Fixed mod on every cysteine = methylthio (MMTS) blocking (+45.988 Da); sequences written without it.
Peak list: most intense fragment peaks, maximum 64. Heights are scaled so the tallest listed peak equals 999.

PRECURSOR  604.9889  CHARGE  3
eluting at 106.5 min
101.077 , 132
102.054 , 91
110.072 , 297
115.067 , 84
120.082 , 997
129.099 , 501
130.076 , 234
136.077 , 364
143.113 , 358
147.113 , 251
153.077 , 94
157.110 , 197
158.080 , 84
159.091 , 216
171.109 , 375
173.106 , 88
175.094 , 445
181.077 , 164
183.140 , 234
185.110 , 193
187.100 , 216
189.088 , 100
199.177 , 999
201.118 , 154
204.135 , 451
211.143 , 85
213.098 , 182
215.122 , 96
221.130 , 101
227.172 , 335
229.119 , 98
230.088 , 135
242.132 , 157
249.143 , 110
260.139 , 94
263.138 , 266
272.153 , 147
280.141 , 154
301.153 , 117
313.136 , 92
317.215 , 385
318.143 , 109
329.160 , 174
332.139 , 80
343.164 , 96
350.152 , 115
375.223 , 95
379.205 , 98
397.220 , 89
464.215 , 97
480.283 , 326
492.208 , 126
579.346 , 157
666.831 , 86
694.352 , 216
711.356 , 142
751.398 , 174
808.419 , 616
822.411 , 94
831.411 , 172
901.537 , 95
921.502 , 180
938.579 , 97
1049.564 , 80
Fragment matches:
199.177 → a2+
808.419 → y8+
204.135 → y2+
317.215 → y3+
136.077 → imm Y
227.172 → b2+
480.283 → y4+
147.113 → y1+
159.091 → imm W
921.502 → y9+
751.398 → y7+
579.346 → y5+
1049.564 → y11+
Peptide: IISTYWGALGGDVYLGK
Match confidence: 99%
Precursor mass error: -0.5 ppm; Backbone bonds with an ion: 10 of 16; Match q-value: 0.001; Neutral mass: 1811.945 Da

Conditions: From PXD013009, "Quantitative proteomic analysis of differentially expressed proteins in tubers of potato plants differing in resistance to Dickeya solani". Sample source (organism): Solanum tuberosum. Experimental condition: material: tuber tissue. Proteins were digested with trypsin. Instrument of acquisition: Q Exactive.